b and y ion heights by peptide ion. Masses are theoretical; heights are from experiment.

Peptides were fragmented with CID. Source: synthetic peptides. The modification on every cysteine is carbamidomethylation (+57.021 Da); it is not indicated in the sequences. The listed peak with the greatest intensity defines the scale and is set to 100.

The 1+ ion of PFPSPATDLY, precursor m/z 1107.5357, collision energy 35
429.213: 3 <b4+>
511.240: 1 <y4+>
597.303: 5 <b6+>
679.330: 66 <y6+>
698.351: 8 <b7+>
766.362: 3 <y7+>
813.378: 25 <b8+>
863.415: 100 <y8+>
926.462: 29 <b9+>
1010.483: 10 <y9+>

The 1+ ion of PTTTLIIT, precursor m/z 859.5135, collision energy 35
300.155: 1 <b3+>
401.203: 5 <b4+>
514.287: 23 <b5+>
627.371: 74 <b6+>
740.455: 100 <b7+>

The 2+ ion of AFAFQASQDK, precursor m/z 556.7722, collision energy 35
219.113: 41 <b2+>
262.140: 17 <y2+>
290.150: 36 <b3+>
390.198: 11 <y3+>
412.201: 3 <y7++>
437.218: 20 <b4+>
447.719: 17 <y8++>
477.230: 41 <y4+>
521.254: 10 <y9++>
548.267: 99 <y5+>
565.277: 10 <b5+>
636.314: 27 <b6+>
676.326: 54 <y6+>
723.346: 10 <b7+>
823.394: 73 <y7+>
851.405: 16 <b8+>
894.432: 100 <y8+>
966.432: 6 <b9+>

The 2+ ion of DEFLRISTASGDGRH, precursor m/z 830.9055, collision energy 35
369.199: 36 <y3+>
392.145: 3 <b3+>
400.686: 2 <y8++>
484.226: 2 <y4+>
505.229: 1 <b4+>
541.248: 2 <y5+>
578.794: 1 <y11++>
628.280: 5 <y6+>
635.337: 4 <y12++>
646.810: 1 <b12++>
661.330: 4 <b5+>
675.320: 2 <b13++>
699.317: 7 <y7+>
708.871: 37 <y13++>
753.371: 54 <b14++>
773.392: 97 <y14++>
774.414: 15 <b6+>
800.365: 12 <y8+>
861.446: 3 <b7+>
887.397: 7 <y9+>
1000.481: 4 <y10+>
1033.531: 4 <b9+>
1120.563: 2 <b10+>
1177.585: 10 <b11+>
1292.612: 100 <b12+>
1349.633: 1 <b13+>
1505.734: 3 <b14+>

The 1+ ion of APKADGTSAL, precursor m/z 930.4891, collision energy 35
297.192: 4 <b3+>
368.229: 13 <b4+>
448.240: 2 <y5+>
483.256: 46 <b5+>
540.278: 8 <b6+>
563.267: 2 <y6+>
634.304: 8 <y7+>
641.325: 36 <b7+>
728.357: 41 <b8+>
762.399: 100 <y8+>
799.394: 94 <b9+>
859.452: 13 <y9+>

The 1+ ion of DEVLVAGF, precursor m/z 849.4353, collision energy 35
245.077: 4 <b2+>
344.145: 21 <b3+>
393.213: 8 <y4+>
457.229: 34 <b4+>
506.297: 8 <y5+>
556.298: 70 <b5+>
605.366: 5 <y6+>
627.335: 100 <b6+>
684.356: 77 <b7+>

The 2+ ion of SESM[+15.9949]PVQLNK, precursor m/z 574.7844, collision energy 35
217.082: 13 <b2+>
261.156: 8 <y2+>
304.114: 6 <b3+>
374.240: 18 <y3+>
423.231: 4 <y7++>
451.149: 26 <b4+>
466.747: 65 <y8++>
502.298: 23 <y4+>
531.268: 2 <y9++>
548.202: 6 <b5+>
601.367: 1 <y5+>
647.271: 11 <b6+>
698.420: 100 <y6+>
775.329: 11 <b7+>
845.455: 9 <y7+>
888.413: 8 <b8+>
932.487: 32 <y8+>
1002.456: 6 <b9+>

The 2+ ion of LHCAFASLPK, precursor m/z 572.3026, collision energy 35
244.166: 12 <y2+>
251.150: 42 <b2+>
331.697: 7 <y6++>
357.250: 2 <y3+>
411.181: 11 <b3+>
444.282: 4 <y4+>
482.218: 4 <b4+>
499.250: 2 <b9++>
515.319: 35 <y5+>
629.286: 3 <b5+>
662.387: 9 <y6+>
700.324: 4 <b6+>
733.424: 16 <y7+>
787.356: 3 <b7+>
893.455: 100 <y8+>
900.440: 12 <b8+>
997.492: 4 <b9+>

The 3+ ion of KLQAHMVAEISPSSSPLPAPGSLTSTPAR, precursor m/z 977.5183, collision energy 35
343.209: 3 <y3+>
370.245: 1 <b3+>
404.729: 1 <b7++>
416.730: 2 <y8++>
441.282: 2 <b4+>
444.257: 3 <y4+>
445.241: 1 <y9++>
493.767: 15 <y10++>
504.768: 1 <b9++>
529.285: 3 <y11++>
531.289: 6 <y5+>
561.310: 5 <b10++>
578.341: 28 <b5+>
604.826: 3 <b11++>
632.336: 9 <y6+>
634.354: 3 <y13++>
653.353: 4 <b12++>
682.880: 15 <y14++>
696.869: 6 <b13++>
709.381: 7 <b6+>
726.396: 8 <y15++>
740.385: 8 <b14++>
745.420: 5 <y7+>
769.912: 6 <y16++>
783.901: 39 <b15++>
808.450: 9 <b7+>
813.428: 3 <y17++>
832.452: 15 <y8+>
861.955: 63 <y18++>
879.487: 15 <b8+>
889.474: 100 <y9+>
905.471: 37 <y19++>
937.496: 4 <b18++>
962.013: 7 <y20++>
986.527: 51 <y10+>
1008.530: 9 <b9+>
1021.541: 5 <b20++>
1026.534: 4 <y21++>
1050.051: 4 <b21++>
1057.564: 7 <y11+>
1062.053: 3 <y22++>
1093.567: 8 <b22++>
1111.587: 2 <y23++>
1121.614: 29 <b10+>
1150.109: 8 <b23++>
1154.616: 80 <y12+>
1200.633: 6 <b24++>
1208.646: 32 <b11+>
1244.149: 6 <b25++>
1245.636: 4 <y25++>
1267.700: 7 <y13+>
1281.155: 3 <y26++>
1294.673: 17 <b26++>
1305.698: 2 <b12+>
1343.199: 4 <b27++>
1345.184: 6 <y27++>
1364.753: 41 <y14+>
1378.718: 4 <b28++>
1392.730: 8 <b13+>
1401.726: 1 <y28++>
1451.785: 9 <y15+>
1479.762: 4 <b14+>
1538.817: 3 <y16+>
1566.794: 11 <b15+>
1722.902: 5 <y18+>
1776.931: 10 <b17+>
1809.934: 2 <y19+>

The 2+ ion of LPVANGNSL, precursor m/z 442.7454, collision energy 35
132.102: 16 <y1+>
219.134: 58 <y2+>
666.357: 97 <b7+>
753.389: 100 <b8+>
771.400: 6 <y8+>

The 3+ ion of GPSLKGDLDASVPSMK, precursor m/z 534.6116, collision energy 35
155.081: 2 <b2+>
231.623: 2 <y4++>
242.114: 2 <b3+>
281.157: 2 <y5++>
324.673: 2 <y6++>
355.198: 3 <b4+>
360.191: 15 <y7++>
365.185: 3 <y3+>
384.716: 4 <b8++>
417.705: 6 <y8++>
442.230: 32 <b9++>
462.238: 100 <y4+>
474.247: 2 <y9++>
477.748: 41 <b10++>
483.293: 6 <b5+>
521.264: 17 <b11++>
540.314: 1 <b6+>
560.271: 2 <y11++>
561.307: 58 <y5+>
570.798: 17 <b12++>
619.325: 2 <b13++>
624.319: 3 <y12++>
648.339: 60 <y6+>
655.341: 3 <b7+>
662.841: 2 <b14++>
680.861: 7 <y13++>
719.376: 20 <y7+>
724.377: 22 <y14++>
728.361: 3 <b15++>
768.425: 9 <b8+>
834.403: 5 <y8+>
883.452: 11 <b9+>
954.489: 3 <b10+>
1041.521: 2 <b11+>

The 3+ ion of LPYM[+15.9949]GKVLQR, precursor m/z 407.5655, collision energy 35
211.144: 3 <b2+>
258.169: 1 <y4++>
303.178: 2 <y2+>
322.216: 1 <y5++>
350.727: 1 <y6++>
416.262: 2 <y3+>
424.245: 2 <y7++>
505.776: 31 <y8++>
515.330: 2 <y4+>
554.303: 100 <y9++>

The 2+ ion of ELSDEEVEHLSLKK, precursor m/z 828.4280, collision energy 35
275.208: 10 <y2+>
388.292: 7 <y3+>
427.758: 12 <y7++>
445.193: 5 <b4+>
475.324: 32 <y4+>
477.293: 5 <y8++>
534.728: 12 <b9++>
541.814: 10 <y9++>
574.235: 7 <b5+>
588.408: 24 <y5+>
591.270: 2 <b10++>
606.335: 37 <y10++>
634.786: 10 <b11++>
663.849: 39 <y11++>
691.328: 10 <b12++>
703.278: 17 <b6+>
707.365: 100 <y12++>
725.467: 59 <y6+>
755.375: 49 <b13++>
763.907: 24 <y13++>
802.346: 17 <b7+>
854.509: 46 <y7+>
931.389: 7 <b8+>
953.578: 41 <y8+>
1068.448: 22 <b9+>
1082.620: 22 <y9+>
1181.532: 27 <b10+>
1211.663: 24 <y10+>
1268.564: 12 <b11+>
1326.690: 7 <y11+>
1381.648: 22 <b12+>
1413.722: 15 <y12+>
1509.743: 37 <b13+>
1526.806: 5 <y13+>

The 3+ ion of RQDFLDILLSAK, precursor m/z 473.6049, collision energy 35
147.113: 1 <y1+>
218.150: 5 <y2+>
266.179: 5 <y5++>
274.135: 4 <b4++>
305.182: 38 <y3+>
322.721: 23 <y6++>
330.677: 33 <b5++>
380.234: 26 <y7++>
388.190: 30 <b6++>
400.194: 8 <b3+>
418.266: 91 <y4+>
436.776: 10 <y8++>
444.732: 100 <b7++>
501.274: 57 <b8++>
531.350: 93 <y5+>
547.262: 62 <b4+>
557.816: 31 <b9++>
601.332: 17 <b10++>
636.851: 1 <b11++>
644.434: 26 <y6+>
660.346: 29 <b5+>
759.461: 63 <y7+>
775.373: 44 <b6+>
872.545: 3 <y8+>
888.457: 20 <b7+>
1001.541: 3 <b8+>